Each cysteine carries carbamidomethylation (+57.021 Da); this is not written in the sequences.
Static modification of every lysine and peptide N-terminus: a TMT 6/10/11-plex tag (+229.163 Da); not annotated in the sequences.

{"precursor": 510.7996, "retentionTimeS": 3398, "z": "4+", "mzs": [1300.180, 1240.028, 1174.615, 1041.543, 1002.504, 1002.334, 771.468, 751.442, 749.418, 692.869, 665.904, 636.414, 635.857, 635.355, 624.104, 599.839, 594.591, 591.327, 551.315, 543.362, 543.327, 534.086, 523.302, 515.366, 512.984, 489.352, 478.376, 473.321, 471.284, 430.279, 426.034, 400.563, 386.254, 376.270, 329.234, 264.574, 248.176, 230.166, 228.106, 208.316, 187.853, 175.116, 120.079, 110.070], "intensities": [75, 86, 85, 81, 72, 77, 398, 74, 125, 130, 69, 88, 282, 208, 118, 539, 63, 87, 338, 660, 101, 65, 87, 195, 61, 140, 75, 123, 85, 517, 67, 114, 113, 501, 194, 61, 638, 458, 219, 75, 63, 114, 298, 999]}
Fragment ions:
mz,ion
110.070,Imm-H
120.079,Imm-F
230.166,whole tag
329.234,b1
376.270,y1
430.279,b2
489.352,y2
515.366,a3
543.362,b3
551.315,y7^2+
591.327,y8-17^2+
599.839,y8^2+
635.355,y9^2+
635.857,y9^2+ M+1
636.414,y3
692.869,y10^2+
751.442,y4
771.468,b5
Rank 1: VTIIDAPGHRDFIK 99%
Chemical formula: C88[13C]8H156N22[15N]2O24
Calculated mass: 2039.1933 Da
Cleavages seen: 11 of 13
Protein match: Elongation factor 1-alpha 1 (Eef1a1, P10126)
Residues: 87-100
Measured neutral mass: 2039.169 Da
Residues whose order the peaks leave open: G8-R10

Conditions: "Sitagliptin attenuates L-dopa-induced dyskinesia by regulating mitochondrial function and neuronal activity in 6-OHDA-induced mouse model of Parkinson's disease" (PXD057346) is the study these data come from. This one is from Mus musculus. The proteins were cleaved with trypsin. Measured on Orbitrap Exploris 240 (HCD).